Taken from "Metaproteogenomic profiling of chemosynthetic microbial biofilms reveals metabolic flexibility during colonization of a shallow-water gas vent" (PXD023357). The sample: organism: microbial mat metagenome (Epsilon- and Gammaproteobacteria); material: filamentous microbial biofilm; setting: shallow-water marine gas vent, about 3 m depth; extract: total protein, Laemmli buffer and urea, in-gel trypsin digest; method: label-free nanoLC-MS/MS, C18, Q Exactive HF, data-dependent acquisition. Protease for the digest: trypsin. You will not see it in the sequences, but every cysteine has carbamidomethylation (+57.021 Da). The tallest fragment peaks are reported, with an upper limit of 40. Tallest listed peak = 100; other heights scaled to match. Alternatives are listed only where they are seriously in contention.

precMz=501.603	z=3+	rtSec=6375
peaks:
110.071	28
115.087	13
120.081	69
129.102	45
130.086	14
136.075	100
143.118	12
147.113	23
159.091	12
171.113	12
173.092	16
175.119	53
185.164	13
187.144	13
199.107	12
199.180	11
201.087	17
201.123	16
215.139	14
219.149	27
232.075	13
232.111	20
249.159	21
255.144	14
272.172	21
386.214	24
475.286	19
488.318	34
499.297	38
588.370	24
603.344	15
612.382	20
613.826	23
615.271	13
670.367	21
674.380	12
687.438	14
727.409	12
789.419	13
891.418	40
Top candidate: YLDRDIDILNPR (confidence 0.99)
Share of listed intensity explained: 41%
Cleavages seen: 8 of 11
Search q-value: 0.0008
Ions assigned: 175.119 (y1 +R), 272.172 (y2 +P), 386.214 (y3 +N), 499.297 (y4 +L), 612.382 (y5 +I), 727.409 (y6 +D), 613.826 (y10²⁺), 670.367 (y11²⁺ +L), 891.418 (b7), 255.144 (y2-NH3), 249.159 (a2), 136.075 (imm Y)